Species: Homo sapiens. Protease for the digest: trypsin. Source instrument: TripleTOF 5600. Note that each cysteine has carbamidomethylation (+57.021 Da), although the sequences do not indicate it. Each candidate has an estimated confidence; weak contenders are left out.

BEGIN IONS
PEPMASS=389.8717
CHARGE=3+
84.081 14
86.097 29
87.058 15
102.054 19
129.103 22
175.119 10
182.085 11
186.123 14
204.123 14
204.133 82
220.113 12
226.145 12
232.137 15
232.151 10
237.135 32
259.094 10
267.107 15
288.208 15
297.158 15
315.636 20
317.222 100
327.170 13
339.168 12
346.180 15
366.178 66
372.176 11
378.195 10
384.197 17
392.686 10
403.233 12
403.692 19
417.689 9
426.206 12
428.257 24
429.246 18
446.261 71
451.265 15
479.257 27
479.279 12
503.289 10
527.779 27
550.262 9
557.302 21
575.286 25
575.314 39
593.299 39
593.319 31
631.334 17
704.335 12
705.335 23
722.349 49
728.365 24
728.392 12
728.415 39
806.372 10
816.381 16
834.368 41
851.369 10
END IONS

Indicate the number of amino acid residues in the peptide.
It contains 10 residues.

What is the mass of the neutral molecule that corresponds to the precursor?
1166.593 Da, calculated as (m/z − 1.00728) × 3.

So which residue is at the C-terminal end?
K = lysine.

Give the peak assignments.
ion	m/z
Imm-K-NH3	84.08
Imm-L/I	86.10
Imm-E	102.05
y1-H2O	129.10
y2-H2O	186.12
y2	204.13
b2	237.14
int(EE)	259.09
int(HE)	267.11
b5++	297.16
y3	317.22
b3	366.18
int(EEI)	372.18
precursor-NH3+++	384.20
b7-NH3++	417.69
b7++	426.21
y4-H2O	428.26
y4	446.26
a4	451.27
b4	479.26
y5-H2O	557.30
b5-H2O	575.29
y5	575.31
b5	593.30
b6-H2O	704.34
b6	722.35
b7-NH3	834.37

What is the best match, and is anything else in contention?
VHELNEEIGK (secure, 99%)

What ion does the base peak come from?
m/z 317.222, ion y3, the last 3 residues (IGK), charge 1+.

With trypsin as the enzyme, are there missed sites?
Count: 0.

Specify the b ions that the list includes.
b2, b3, b4, b5, b6 and b7.